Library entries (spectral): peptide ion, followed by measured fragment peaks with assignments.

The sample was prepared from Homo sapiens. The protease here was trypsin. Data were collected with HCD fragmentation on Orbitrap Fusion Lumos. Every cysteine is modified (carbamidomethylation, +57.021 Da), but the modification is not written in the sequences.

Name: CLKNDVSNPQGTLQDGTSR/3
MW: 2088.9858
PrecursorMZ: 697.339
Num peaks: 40
171.076 35
175.119 19 y1
215.139 17 internal-TL
226.118 43 internal-PQ
243.134 33
253.118 24
256.129 30
289.096 19
326.171 15
344.181 25
385.171 35
403.183 41
420.220 34 y4
427.219 41
455.214 28
480.246 37
488.271 20
498.256 46
516.266 40
523.288 17
527.319 69
535.247 19 y5
551.283 44
571.284 18 y11-18^2
571.777 17 y11-17^2
580.288 63 y11^2
584.341 18
635.682 42
661.318 17
663.305 38 y6
679.329 30
730.357 18 b6
776.389 33 y7
877.434 16 y8
914.405 15 b8-17
931.430 45 b8
934.458 100 y9
953.017 21
1062.518 22 y10
1159.566 26 y11
Probability correct: 0.99

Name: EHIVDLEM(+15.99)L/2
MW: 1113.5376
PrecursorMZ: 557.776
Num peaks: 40
120.081 100
129.102 50
136.075 28
147.113 40
166.053 34
166.086 32
175.119 33
177.102 36
178.226 91
183.149 23
185.128 42
185.165 26
187.144 24
201.123 38
210.025 31
215.139 55 y2-64
219.115 43
249.098 53 b2-18
257.124 23
267.108 71 b2
277.084 33
279.137 49 y2
380.193 43 b3
401.446 29
435.258 23
440.302 27
456.186 24
479.260 30 b4
516.772 34
560.296 26
594.288 40 b5
603.301 50
631.352 60
718.326 54
831.408 56
836.413 60 b7
848.450 30 y7
869.510 28
930.475 38
983.448 23 b8
Probability correct: 0.99